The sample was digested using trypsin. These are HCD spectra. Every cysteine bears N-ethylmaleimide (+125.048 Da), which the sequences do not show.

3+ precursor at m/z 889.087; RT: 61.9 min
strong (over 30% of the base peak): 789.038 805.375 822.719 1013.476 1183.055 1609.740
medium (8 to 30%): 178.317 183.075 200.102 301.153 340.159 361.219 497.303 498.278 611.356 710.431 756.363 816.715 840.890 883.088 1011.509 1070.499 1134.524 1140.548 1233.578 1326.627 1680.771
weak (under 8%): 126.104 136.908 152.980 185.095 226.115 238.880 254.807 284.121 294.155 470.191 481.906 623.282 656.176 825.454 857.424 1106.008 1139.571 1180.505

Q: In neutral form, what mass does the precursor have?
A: It comes to 2664.239 Da, via (m/z − 1.00728) × 3.

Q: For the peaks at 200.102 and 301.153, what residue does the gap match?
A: With a residue mass of 101.048, threonine (T) matches the gap of 101.051.

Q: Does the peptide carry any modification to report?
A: None to report.

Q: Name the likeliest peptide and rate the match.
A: AQTPGANPFTAPGEGEEGEDVLHSVR 99%

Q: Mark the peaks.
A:
183.075,b2-NH3
200.102,b2
284.121,b3-NH3
301.153,b3
340.159,internal-PGAN
361.219,y3
498.278,y4
611.356,y5
623.282,b7-NH3
710.431,y6
789.038,y23+++
805.375,y15++
822.719,y24+++
825.454,y7
840.890,y16++
883.088,p-H2O+++
1011.509,y9
1013.476,y19++
1070.499,y20++
1106.008,y21++
1134.524,y22++
1140.548,y10
1183.055,y23++
1233.578,y24++
1326.627,y12
1609.740,y15
1680.771,y16